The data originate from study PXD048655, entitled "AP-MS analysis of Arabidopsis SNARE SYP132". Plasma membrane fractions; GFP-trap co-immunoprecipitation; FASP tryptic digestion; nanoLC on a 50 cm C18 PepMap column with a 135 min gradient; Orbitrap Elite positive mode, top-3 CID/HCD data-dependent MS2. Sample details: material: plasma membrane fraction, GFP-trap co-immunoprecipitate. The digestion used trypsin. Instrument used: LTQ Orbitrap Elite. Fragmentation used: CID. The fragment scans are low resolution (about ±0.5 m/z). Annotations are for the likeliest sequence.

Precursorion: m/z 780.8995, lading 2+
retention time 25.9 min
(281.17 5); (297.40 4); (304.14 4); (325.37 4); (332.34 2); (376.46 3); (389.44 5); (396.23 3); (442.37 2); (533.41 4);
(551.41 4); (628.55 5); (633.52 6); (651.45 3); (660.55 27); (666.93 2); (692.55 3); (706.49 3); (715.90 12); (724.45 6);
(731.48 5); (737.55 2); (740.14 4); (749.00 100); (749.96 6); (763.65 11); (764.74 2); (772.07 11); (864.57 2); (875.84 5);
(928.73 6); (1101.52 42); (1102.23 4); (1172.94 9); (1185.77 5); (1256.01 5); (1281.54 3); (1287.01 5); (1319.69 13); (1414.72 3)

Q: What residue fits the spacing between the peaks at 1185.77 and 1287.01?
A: Spacing 101.24 -> threonine (T), residue mass 101.05.

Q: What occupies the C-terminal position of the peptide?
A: K, that is, lysine.

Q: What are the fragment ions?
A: 376.46 y4; 633.52 y6; 875.84 y8; 1101.52 y10; 1172.94 y11; 1319.69 y12; 660.55 y12(2+); 389.44 b3; 928.73 b8; 1185.77 b10; 1287.01 b11; 442.37 b4-18; 772.07 precursor-18(2+)

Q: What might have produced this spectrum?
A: LQM[Oxidation]APELEKETGAK
Confidence in the match: 0.99

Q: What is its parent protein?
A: Formate dehydrogenase, chloroplastic/mitochondrial (FDH1, Q9S7E4), residues 229 to 242 (other genes whose proteins hold it: 2).

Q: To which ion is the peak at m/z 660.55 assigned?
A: The peak at m/z 660.55 is the ion y12(2+), which here means the last 12 residues (MAPELEKETGAK), charge 2+.

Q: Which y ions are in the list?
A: y4, y6, y8, y10, y11 and y12.